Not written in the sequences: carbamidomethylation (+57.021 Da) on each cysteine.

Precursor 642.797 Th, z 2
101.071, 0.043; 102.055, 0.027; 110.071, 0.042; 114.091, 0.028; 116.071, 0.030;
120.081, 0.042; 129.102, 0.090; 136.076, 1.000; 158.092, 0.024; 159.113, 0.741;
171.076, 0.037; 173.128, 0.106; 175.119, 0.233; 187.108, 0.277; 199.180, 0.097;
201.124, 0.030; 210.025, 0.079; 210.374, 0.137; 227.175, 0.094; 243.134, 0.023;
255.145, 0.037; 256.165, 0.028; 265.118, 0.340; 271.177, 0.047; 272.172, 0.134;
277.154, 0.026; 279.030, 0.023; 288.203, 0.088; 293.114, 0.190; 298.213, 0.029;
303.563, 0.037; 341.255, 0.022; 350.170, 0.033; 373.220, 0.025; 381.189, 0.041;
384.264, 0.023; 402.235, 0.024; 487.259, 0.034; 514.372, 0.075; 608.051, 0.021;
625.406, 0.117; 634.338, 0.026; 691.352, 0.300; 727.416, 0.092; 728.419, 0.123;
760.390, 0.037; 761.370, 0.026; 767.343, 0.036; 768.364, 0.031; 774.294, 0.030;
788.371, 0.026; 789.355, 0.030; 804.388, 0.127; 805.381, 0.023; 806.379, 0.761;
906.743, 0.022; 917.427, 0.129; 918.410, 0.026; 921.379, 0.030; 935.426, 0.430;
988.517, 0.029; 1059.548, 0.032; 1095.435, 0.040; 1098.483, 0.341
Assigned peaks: 136.076 immonium Y; 806.379 y(7); 159.113 a(2); 935.426 y(8); 1098.483 y(9); 265.118 YE-CO internal; 691.352 y(6); 187.108 b(2); 175.119 y(1); 293.114 YE internal; 272.172 y(2); 120.081 immonium F; 255.145 y(2)-NH3; 487.259 y(4); 350.170 b(3); 789.355 y(7)-NH3; 102.055 immonium E; 788.371 y(7)-H2O; 373.220 y(3); 158.092 y(1)-NH3
Proposed peptide: SVYEN[Deamidated]GFNTPR
Estimated probability: 99%
Modifications: deamidation on N5; Chemical formula: C56H81N15O20; Matched intensity: 69%; Bond coverage: 8 of 10; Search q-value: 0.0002; Protein match: Peroxidasin homolog (PXDN, Q92626); Measured neutral mass: 1283.579 Da

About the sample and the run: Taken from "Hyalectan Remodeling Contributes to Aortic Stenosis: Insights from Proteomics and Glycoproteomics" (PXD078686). The sample analysed here came from Homo sapiens. Recorded for this sample: material: aortic valve leaflet; extract: 4 M guanidine hydrochloride extract (core matrisome), deglycosylated. Digestion: trypsin. Fragment spectra were generated by HCD and measured on Q Exactive HF.